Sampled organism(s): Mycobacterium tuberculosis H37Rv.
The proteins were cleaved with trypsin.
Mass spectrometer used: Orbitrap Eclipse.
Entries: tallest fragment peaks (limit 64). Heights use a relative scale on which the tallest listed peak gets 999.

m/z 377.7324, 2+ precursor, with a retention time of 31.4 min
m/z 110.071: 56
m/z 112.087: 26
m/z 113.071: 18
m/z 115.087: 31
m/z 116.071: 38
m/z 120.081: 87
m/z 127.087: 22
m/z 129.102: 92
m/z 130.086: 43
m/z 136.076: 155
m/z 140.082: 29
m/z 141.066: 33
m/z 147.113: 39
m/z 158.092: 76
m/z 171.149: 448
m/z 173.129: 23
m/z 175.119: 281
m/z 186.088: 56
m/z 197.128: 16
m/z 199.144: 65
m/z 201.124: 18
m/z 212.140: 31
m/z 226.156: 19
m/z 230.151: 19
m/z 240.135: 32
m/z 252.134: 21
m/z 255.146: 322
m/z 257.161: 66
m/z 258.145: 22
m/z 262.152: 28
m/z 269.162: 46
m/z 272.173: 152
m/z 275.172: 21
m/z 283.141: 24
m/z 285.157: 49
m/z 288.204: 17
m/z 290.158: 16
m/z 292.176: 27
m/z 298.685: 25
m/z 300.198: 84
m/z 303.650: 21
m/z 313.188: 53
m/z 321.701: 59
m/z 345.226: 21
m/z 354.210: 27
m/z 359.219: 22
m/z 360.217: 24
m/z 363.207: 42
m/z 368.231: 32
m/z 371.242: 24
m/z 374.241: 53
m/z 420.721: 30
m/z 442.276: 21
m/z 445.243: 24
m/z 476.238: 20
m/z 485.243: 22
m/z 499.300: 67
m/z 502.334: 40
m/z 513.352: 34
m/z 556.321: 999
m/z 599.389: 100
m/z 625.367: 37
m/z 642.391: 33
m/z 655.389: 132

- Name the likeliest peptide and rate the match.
  VVGGAVPR
Reliability: secure

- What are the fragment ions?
  112.09 Imm-R-NH3, 158.09 y1-NH3, 171.15 a2, 175.12 y1, 186.09 int GGA, 197.13 int VP, 199.14 b2, 255.15 y2-NH3, 272.17 y2, 285.16 int VGGA, 313.19 b4, 371.24 y3, 442.28 y4, 499.30 y5, 556.32 y6, 655.39 y7

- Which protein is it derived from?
  Elongation factor G-like protein (Rv0120c, P9WNM9), residues 550 to 557.